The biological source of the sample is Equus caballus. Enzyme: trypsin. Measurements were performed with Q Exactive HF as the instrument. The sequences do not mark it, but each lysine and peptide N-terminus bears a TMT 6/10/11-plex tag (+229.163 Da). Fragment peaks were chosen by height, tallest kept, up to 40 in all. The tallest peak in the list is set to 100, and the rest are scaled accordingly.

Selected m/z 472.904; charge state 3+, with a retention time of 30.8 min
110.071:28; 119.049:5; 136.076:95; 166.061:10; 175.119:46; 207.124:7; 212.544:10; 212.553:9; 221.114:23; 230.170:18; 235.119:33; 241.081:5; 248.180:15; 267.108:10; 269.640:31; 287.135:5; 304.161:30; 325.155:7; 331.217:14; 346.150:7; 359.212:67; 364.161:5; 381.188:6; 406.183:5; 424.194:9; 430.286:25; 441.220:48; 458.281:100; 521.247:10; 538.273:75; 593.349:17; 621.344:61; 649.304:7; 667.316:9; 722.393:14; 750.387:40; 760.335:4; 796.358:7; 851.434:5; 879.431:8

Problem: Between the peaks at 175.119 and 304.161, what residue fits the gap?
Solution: Subtraction gives 129.042, which matches the residue mass of glutamate (E) (129.043).

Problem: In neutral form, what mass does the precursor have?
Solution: Evaluating 3 × (m/z − 1.00728) gives 1415.690 Da.

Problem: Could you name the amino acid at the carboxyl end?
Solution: R = arginine.

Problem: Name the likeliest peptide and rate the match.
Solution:
  EVYEEPHER	near certain, 99%

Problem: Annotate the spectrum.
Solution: b2 458.28, Y immonium 136.08, y4 538.27, b1 359.21, b3 621.34, y3 441.22, y1 175.12, b4 750.39, internal PH 235.12, y4^2 269.64, y2 304.16, H immonium 110.07, a2 430.29, y3^2 221.11, tag ion 230.17, a3 593.35, a4 722.39, a1 331.22, y4-NH3 521.25, internal HE 267.11, y3-NH3 424.19, y5 667.32, b5 879.43, y5-H2O 649.30, y6 796.36, y5-H2O^2 325.16, internal EPH-H2O 346.15, internal PH-CO 207.12, internal EPH 364.16, a5 851.43, y2-NH3 287.14

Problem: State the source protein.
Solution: Titin (TTN, A0A5F5PKC5), residues 9011 to 9019.